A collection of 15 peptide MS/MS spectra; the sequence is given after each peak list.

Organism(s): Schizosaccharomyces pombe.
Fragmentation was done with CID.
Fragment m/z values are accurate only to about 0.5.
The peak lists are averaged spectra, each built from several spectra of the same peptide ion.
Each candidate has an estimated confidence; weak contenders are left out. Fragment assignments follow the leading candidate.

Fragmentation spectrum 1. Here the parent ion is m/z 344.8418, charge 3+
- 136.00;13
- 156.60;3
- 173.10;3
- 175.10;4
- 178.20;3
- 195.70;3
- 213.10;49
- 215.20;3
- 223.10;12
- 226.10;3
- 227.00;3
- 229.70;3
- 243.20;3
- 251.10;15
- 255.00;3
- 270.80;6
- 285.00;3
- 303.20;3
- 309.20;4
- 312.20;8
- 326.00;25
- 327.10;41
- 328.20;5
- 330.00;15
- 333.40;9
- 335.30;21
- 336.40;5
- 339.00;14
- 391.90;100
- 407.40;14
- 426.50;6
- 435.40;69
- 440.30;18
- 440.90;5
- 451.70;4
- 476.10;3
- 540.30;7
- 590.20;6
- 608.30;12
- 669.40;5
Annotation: [(175.10, "y1"), (312.20, "y2"), (156.60, "y2++"), (213.10, "y3++"), (540.30, "y4"), (270.80, "y4++"), (669.40, "y5"), (335.30, "y5++"), (391.90, "y6++"), (435.40, "y7++"), (251.10, "b2"), (608.30, "b5"), (223.10, "a2"), (339.00, "parent-H2O+++"), (136.00, "immonium Y")]
ID: YSIEDLHR
Posterior probability: 99%
Modified residues: none; Formula: C45H69N13O15; Explained intensity: 64%; Bond coverage: 7 of 7; Source protein: Uncharacterized methyltransferase C25B8.09 (SPAC25B8.09, Q9UTA9); Stretches of unproven order: none

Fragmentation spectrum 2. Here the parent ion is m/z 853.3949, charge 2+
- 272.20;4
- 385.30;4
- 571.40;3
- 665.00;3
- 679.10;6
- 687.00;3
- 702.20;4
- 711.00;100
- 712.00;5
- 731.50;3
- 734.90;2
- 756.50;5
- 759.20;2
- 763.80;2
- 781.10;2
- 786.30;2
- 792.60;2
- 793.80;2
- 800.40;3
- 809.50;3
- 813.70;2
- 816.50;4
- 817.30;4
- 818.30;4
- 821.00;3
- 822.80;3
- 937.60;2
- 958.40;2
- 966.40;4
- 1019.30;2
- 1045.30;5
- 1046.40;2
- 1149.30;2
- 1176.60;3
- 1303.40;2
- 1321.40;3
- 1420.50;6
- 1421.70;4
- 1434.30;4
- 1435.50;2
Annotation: [(272.20, "y2"), (385.30, "y3"), (571.40, "y4"), (756.50, "y6"), (958.40, "y8"), (1176.60, "y10"), (711.00, "y12++"), (1321.40, "b11"), (817.30, "b7-H2O"), (1303.40, "b11-H2O")]
ID: WVPM(+15.99)MSSDNAWLPR
Posterior probability: 90%
Other candidates: WVPMM(+15.99)SSDNAWLPR, 10%
These differ only in where the modification sits.
Modified residues: oxidation on M4; Formula: C76H112N20O21S2; Explained intensity: 58%; Bond coverage: 7 of 13; Source protein: Elongation factor 3 (tef3, O94489); Stretches of unproven order: W1-V2, P3-M4, M5-S6, S7-D8, N9-A10, P13-R14

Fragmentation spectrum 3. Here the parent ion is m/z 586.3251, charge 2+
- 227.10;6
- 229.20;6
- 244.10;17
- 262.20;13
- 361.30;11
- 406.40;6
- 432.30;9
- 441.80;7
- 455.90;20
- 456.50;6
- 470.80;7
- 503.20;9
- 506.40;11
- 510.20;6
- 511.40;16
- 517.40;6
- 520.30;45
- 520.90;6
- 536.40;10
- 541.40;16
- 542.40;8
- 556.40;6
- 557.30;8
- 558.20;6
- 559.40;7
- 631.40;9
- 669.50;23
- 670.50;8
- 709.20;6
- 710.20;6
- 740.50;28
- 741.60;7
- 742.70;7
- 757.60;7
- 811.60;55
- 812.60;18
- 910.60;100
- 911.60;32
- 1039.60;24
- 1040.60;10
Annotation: [(262.20, "y2"), (361.30, "y3"), (432.30, "y4"), (503.20, "y5"), (631.40, "y7"), (541.40, "b5"), (669.50, "b7"), (740.50, "b8"), (811.60, "b9"), (406.40, "b9++"), (910.60, "b10"), (455.90, "b10++"), (1039.60, "b11"), (520.30, "b11++"), (556.40, "y6-H2O"), (557.30, "y6-NH3"), (441.80, "y9-H2O++"), (244.10, "y2-H2O or a3"), (542.40, "b5 isotope"), (670.50, "b7 isotope"), (741.60, "b8 isotope"), (812.60, "b9 isotope"), (911.60, "b10 isotope"), (1040.60, "b11 isotope")]
ID: TGLLRGAAAVEN
Posterior probability: 99%
Modified residues: none; Formula: C49H86N16O17; Explained intensity: 80%; Bond coverage: 6 of 11; Stretches of unproven order: T1-R5, G6-A7

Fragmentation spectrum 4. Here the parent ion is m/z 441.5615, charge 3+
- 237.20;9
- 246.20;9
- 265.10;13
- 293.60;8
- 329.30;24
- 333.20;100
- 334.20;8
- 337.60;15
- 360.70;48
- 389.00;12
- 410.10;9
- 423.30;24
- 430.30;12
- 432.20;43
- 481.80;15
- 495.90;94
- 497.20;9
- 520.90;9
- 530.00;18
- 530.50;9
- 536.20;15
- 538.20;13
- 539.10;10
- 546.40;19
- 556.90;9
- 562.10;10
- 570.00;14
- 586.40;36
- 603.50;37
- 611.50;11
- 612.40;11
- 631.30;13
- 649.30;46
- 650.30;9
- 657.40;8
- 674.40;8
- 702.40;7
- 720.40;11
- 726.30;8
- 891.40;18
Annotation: [(246.20, "y2"), (333.20, "y3"), (432.20, "y4"), (546.40, "y5"), (603.50, "y6"), (674.40, "y7"), (337.60, "y7++"), (530.00, "y11++"), (611.50, "y12++"), (265.10, "b2"), (536.20, "b5"), (649.30, "b6"), (720.40, "b7"), (360.70, "b7++"), (891.40, "b9"), (495.90, "b10++"), (657.40, "y7-NH3"), (520.90, "y11-H2O++"), (631.30, "b6-H2O"), (702.40, "b7-H2O"), (237.20, "a2"), (650.30, "b6 isotope")]
ID: TYAAEIAGNVSAR
Posterior probability: 99%
Modified residues: none; Formula: C56H91N17O20; Explained intensity: 70%; Bond coverage: 9 of 12; Source protein: Large ribosomal subunit protein eL32A (rpl3202, P79015); Stretches of unproven order: A3-E5, A12-R13

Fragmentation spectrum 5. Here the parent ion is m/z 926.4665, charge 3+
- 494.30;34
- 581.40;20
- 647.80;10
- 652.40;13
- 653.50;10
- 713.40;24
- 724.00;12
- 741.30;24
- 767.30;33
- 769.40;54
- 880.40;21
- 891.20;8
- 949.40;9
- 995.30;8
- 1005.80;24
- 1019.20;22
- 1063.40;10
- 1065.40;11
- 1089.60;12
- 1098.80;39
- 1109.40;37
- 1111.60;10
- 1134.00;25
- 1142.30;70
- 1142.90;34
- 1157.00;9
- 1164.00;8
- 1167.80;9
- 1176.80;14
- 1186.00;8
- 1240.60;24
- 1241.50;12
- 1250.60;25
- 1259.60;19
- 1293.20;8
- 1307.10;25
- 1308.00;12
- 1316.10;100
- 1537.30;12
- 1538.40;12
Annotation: [(494.30, "y4"), (581.40, "y5"), (652.40, "y6"), (767.30, "y7"), (880.40, "y8"), (995.30, "y9"), (1109.40, "y10"), (1240.60, "y11"), (1019.20, "y18++"), (1111.60, "y20++"), (741.30, "b8"), (1065.40, "b11"), (647.80, "b13++"), (769.40, "b15++"), (949.40, "b18++"), (1005.80, "b19++"), (1063.40, "b20++"), (1098.80, "b21++"), (1142.30, "b22++"), (1186.00, "b23++"), (1259.60, "b24++"), (1316.10, "b25++"), (1250.60, "b24-H2O++"), (1307.10, "b25-H2O++"), (1241.50, "y11 isotope")]
ID: VLSANANAPLNVEMIMNDIDASSFIK
Posterior probability: 90%
Modified residues: none; Formula: C120H197N31O40S2; Explained intensity: 76%; Bond coverage: 15 of 25; Source protein: Heat shock protein homolog pss1 (pss1, O59838); Stretches of unproven order: V1-A6, N7-A8, P9-N11, V12-E13, M14-I15

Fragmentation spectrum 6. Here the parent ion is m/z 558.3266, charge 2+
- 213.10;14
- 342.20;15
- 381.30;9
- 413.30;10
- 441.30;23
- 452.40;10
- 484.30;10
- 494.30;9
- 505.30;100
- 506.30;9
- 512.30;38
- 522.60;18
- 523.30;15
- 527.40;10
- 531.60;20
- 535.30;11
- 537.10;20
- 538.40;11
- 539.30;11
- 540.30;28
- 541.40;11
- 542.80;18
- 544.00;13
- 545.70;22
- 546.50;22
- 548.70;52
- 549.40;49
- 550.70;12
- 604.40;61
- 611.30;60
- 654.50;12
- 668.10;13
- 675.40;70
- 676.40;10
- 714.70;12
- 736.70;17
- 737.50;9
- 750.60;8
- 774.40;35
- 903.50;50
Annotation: [(505.30, "y4"), (604.40, "y5"), (675.40, "y6"), (774.40, "y7"), (903.50, "y8"), (452.40, "y8++"), (213.10, "b2"), (342.20, "b3"), (441.30, "b4"), (512.30, "b5"), (611.30, "b6"), (494.30, "b5-H2O"), (413.30, "a4"), (484.30, "a5"), (549.40, "parent-H2O++"), (506.30, "y4 isotope"), (676.40, "y6 isotope")]
ID: VLEVAVPNFK
Posterior probability: 99%
Modified residues: none; Formula: C53H86N12O14; Explained intensity: 60%; Bond coverage: 5 of 9; Source protein: Uncharacterized protein C13E7.08c (SPBC13E7.08c, Q9P6R2); Stretches of unproven order: V1-L2, P7-K10

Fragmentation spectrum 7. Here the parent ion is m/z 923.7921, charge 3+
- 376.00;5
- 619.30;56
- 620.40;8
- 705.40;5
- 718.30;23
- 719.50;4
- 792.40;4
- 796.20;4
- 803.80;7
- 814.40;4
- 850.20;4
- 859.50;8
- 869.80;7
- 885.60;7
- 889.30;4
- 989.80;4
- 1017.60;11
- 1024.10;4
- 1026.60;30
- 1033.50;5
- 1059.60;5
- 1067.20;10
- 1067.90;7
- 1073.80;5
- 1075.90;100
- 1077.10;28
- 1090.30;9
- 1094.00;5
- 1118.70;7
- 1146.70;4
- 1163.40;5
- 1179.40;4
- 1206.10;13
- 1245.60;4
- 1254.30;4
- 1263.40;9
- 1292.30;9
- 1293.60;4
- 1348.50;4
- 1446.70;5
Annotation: [(619.30, "y5"), (718.30, "y6"), (1163.40, "y10"), (1254.30, "y22++"), (705.40, "b6"), (792.40, "b7"), (1179.40, "b10"), (1292.30, "b11"), (803.80, "b14++"), (1026.60, "b18++"), (1075.90, "b19++"), (1206.10, "b21++"), (1263.40, "b22++"), (1024.10, "y18-H2O++"), (1017.60, "b18-H2O++"), (1067.20, "b19-H2O++"), (620.40, "y5 isotope")]
ID: YVSELLSNSWLSNLSETQVPYDPK
Posterior probability: 90%
Modified residues: none; Formula: C125H189N29O42; Explained intensity: 68%; Bond coverage: 10 of 23; Source protein: N-terminal acetyltransferase B complex subunit arm1 (arm1, Q9Y809); Stretches of unproven order: Y1-V2, S3-L6, N8-W10, S12-L14, S15-Q18, P20-Y21, P23-K24

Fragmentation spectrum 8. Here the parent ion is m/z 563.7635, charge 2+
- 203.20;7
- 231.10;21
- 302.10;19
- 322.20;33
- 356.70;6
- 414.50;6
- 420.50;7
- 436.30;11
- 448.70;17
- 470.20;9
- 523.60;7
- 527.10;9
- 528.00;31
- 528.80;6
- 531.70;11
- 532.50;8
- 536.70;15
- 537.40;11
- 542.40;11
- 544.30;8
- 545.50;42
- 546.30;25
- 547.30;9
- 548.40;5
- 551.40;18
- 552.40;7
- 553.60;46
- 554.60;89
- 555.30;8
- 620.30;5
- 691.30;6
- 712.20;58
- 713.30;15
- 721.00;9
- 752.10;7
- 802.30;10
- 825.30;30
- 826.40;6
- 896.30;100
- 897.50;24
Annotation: [(322.20, "y2"), (436.30, "y3"), (712.20, "y5"), (356.70, "y5++"), (825.30, "y6"), (896.30, "y7"), (448.70, "y7++"), (231.10, "b2"), (302.10, "b3"), (691.30, "b6"), (544.30, "b5-H2O"), (203.20, "a2"), (554.60, "parent-H2O++"), (713.30, "y5 isotope"), (826.40, "y6 isotope")]
ID: TEALM(+15.99)ENFR
Posterior probability: 99%
Modified residues: oxidation on M5; Formula: C47H75N13O17S; Explained intensity: 55%; Bond coverage: 5 of 8; Source protein: RuvB-like helicase 1 (rvb1, Q9C0X6); Stretches of unproven order: T1-E2, M5-E6, F8-R9

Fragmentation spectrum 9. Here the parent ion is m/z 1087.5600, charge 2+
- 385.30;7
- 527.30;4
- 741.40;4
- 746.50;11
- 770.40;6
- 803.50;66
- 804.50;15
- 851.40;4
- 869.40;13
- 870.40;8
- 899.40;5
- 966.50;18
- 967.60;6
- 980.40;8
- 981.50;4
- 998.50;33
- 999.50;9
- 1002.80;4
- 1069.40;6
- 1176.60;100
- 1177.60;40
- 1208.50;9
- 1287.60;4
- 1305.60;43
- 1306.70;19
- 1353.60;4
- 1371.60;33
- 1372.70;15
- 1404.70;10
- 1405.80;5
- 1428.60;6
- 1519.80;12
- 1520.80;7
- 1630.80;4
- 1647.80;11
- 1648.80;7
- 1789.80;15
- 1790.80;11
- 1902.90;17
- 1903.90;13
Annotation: [(385.30, "y3"), (746.50, "y6"), (803.50, "y7"), (966.50, "y8"), (1176.60, "y10"), (1305.60, "y11"), (1404.70, "y12"), (1519.80, "y13"), (1647.80, "y14"), (1002.80, "y18++"), (527.30, "b6"), (770.40, "b8"), (869.40, "b9"), (998.50, "b10"), (1208.50, "b12"), (1371.60, "b13"), (1428.60, "b14"), (1789.80, "b17"), (1902.90, "b18"), (1287.60, "y11-H2O"), (1630.80, "y14-NH3"), (851.40, "b9-H2O"), (980.40, "b10-H2O"), (1353.60, "b13-H2O"), (804.50, "y7 isotope"), (870.40, "b9 isotope"), (967.60, "y8 isotope"), (999.50, "b10 isotope"), (1177.60, "y10 isotope"), (1306.70, "y11 isotope"), (1372.70, "b13 isotope"), (1405.80, "y12 isotope"), (1520.80, "y13 isotope"), (1648.80, "y14 isotope"), (1790.80, "b17 isotope"), (1903.90, "b18 isotope")]
ID: VAGEAVQDVEPLYGPTYLPR
Posterior probability: 99%
Modified residues: none; Formula: C99H152N24O31; Explained intensity: 97%; Bond coverage: 11 of 19; Source protein: Sulfite reductase [NADPH] subunit beta (sir1, Q1K9C2); Stretches of unproven order: V1-A2, G3-V6, P11-L12, P15-Y17, P19-R20

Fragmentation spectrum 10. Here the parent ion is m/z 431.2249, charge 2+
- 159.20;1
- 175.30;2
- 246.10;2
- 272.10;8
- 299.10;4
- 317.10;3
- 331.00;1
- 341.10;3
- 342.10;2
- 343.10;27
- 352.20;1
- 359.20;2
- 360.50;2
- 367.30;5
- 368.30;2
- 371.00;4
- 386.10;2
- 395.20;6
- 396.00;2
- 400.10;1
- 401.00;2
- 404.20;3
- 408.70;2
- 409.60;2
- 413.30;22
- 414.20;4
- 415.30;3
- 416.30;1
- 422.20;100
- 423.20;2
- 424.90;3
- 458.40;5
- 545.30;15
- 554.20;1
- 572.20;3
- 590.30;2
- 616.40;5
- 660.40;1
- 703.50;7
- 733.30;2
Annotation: [(272.10, "y2"), (458.40, "y4"), (545.30, "y5"), (616.40, "y6"), (703.50, "y7"), (317.10, "b4"), (404.20, "b5"), (590.30, "b7"), (343.10, "y7-H2O++"), (299.10, "b4-H2O"), (572.20, "b7-H2O"), (422.20, "parent-H2O++")]
ID: TGSASSVPR
Posterior probability: 99%
Modified residues: none; Formula: C34H60N12O14; Explained intensity: 70%; Bond coverage: 5 of 8; Source protein: Transcription initiation factor TFIID subunit 11 (taf11, Q9US54); Stretches of unproven order: T1-G2, S6-V7, P8-R9

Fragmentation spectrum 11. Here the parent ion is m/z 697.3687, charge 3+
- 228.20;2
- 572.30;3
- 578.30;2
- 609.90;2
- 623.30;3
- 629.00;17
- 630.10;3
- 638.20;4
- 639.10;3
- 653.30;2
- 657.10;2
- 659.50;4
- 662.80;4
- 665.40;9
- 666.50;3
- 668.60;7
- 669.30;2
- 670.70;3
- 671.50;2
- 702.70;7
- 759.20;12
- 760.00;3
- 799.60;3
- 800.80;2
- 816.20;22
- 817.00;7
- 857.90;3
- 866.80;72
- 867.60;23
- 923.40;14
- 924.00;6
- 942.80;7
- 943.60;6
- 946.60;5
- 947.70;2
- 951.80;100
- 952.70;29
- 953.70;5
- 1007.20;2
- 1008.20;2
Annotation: [(799.60, "y6"), (946.60, "y7"), (759.20, "y12++"), (816.20, "y13++"), (866.80, "y14++"), (923.40, "y15++"), (951.80, "y16++"), (947.70, "y7 isotope")]
ID: STGLTNIQSEIFLYRYGK
Posterior probability: 99%
Modified residues: none; Formula: C95H148N24O29; Explained intensity: 56%; Bond coverage: 7 of 17; Source protein: Endoplasmic reticulum transmembrane helix translocase (cta4, O14072); Stretches of unproven order: S1-T2, I7-I11, L13-K18

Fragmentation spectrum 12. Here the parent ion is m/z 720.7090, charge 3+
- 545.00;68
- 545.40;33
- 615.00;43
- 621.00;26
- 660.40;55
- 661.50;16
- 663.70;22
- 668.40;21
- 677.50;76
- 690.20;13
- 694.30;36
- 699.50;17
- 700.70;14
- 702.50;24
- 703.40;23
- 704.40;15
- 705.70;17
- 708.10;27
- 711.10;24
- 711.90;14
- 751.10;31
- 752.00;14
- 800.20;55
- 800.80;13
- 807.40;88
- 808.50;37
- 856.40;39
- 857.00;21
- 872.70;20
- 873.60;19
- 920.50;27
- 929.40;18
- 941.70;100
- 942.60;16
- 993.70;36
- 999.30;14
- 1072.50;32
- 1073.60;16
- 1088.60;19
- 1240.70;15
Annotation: [(545.40, "y4"), (660.40, "y5"), (807.40, "y6"), (920.50, "y7"), (1088.60, "y9"), (545.00, "y9++"), (800.20, "y13++"), (856.40, "y14++"), (941.70, "y16++"), (999.30, "y17++"), (1072.50, "b9"), (1240.70, "b11"), (621.00, "b11++"), (677.50, "b12++"), (751.10, "b13++"), (929.40, "b16++"), (993.70, "b17++"), (668.40, "b12-H2O++"), (661.50, "y5 isotope"), (1073.60, "b9 isotope")]
ID: YDGLLPHLYPAIFDELQR
Posterior probability: 99%
Modified residues: none; Formula: C102H150N24O28; Explained intensity: 65%; Bond coverage: 11 of 17; Source protein: Uncharacterized protein C1105.01 (SPBC1105.01, Q9Y824); Stretches of unproven order: G3-L4, P6-Y9, P10-A11, E15-L16

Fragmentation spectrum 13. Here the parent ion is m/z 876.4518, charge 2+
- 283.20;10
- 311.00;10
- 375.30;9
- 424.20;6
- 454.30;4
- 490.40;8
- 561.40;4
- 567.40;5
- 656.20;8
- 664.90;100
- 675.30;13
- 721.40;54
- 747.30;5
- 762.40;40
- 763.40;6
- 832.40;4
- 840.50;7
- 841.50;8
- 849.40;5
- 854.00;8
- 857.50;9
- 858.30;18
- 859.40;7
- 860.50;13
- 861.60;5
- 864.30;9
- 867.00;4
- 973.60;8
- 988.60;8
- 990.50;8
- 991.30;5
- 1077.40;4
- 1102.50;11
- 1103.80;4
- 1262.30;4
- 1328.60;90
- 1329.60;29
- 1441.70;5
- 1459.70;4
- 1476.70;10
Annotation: [(375.30, "y3"), (490.40, "y4"), (561.40, "y5"), (675.30, "y6"), (762.40, "y7"), (988.60, "y9"), (1102.50, "y10"), (1328.60, "y12"), (664.90, "y12++"), (1441.70, "y13"), (721.40, "y13++"), (311.00, "b2"), (424.20, "b3"), (990.50, "b8"), (1077.40, "b9"), (1476.70, "b13"), (857.50, "y8-H2O"), (858.30, "y8-NH3"), (747.30, "b6-NH3"), (860.50, "b7-NH3"), (973.60, "b8-NH3"), (1459.70, "b13-NH3"), (283.20, "a2"), (849.40, "a7"), (763.40, "y7 isotope"), (861.60, "b7-NH3 isotope"), (1329.60, "y12 isotope")]
ID: YFLPENIISNADVTR
Posterior probability: 99%
Modified residues: none; Formula: C79H122N20O25; Explained intensity: 87%; Bond coverage: 10 of 14; Stretches of unproven order: Y1-F2, P4-E5, T14-R15

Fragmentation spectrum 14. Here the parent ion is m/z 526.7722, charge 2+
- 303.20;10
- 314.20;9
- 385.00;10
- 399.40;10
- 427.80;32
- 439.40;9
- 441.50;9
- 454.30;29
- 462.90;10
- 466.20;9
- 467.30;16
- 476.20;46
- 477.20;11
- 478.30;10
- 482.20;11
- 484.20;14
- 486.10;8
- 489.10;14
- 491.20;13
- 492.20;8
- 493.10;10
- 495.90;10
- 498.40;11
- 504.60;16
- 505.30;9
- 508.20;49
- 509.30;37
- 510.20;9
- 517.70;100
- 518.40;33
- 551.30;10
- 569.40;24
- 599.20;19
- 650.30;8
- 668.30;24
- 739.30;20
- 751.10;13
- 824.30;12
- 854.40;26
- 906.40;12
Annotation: [(454.30, "y4"), (569.40, "y5"), (668.30, "y6"), (739.30, "y7"), (854.40, "y8"), (427.80, "y8++"), (476.20, "y9++"), (314.20, "b3"), (385.00, "b4"), (484.20, "b5"), (599.20, "b6"), (906.40, "b9"), (551.30, "y5-H2O"), (650.30, "y6-H2O"), (466.20, "b5-H2O"), (517.70, "parent-H2O++")]
ID: TPDAVDVAHK
Posterior probability: 99%
Modified residues: none; Formula: C45H73N13O16; Explained intensity: 53%; Bond coverage: 7 of 9; Source protein: Uncharacterized protein C663.15c (SPCC663.15c, O74521); Stretches of unproven order: V7-H9

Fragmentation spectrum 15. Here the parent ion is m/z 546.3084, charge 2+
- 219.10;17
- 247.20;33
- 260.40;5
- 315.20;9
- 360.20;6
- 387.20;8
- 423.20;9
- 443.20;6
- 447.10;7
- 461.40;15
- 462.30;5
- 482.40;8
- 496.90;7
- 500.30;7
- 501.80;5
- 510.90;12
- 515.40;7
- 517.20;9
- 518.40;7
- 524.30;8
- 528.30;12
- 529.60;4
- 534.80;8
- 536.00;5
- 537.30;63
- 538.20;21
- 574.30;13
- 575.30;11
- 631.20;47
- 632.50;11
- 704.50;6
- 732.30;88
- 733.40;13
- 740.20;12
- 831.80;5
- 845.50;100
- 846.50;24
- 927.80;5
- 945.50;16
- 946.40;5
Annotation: [(260.40, "y2"), (517.20, "y4"), (574.30, "y5"), (631.20, "y6"), (732.30, "y7"), (845.50, "y8"), (423.20, "y8++"), (496.90, "y9++"), (247.20, "b2"), (360.20, "b3"), (461.40, "b4"), (704.50, "b7"), (945.50, "b9"), (443.20, "b4-H2O"), (219.10, "a2"), (537.30, "parent-H2O++"), (462.30, "b4 isotope"), (733.40, "y7 isotope"), (846.50, "y8 isotope"), (946.40, "b9 isotope")]
ID: VFITGGEQIK
Posterior probability: 99%
Modified residues: none; Formula: C50H82N12O15; Explained intensity: 74%; Bond coverage: 9 of 9; Source protein: Hydroxamate-type ferrichrome siderophore peptide synthetase (sib1, Q9P7T1); Stretches of unproven order: none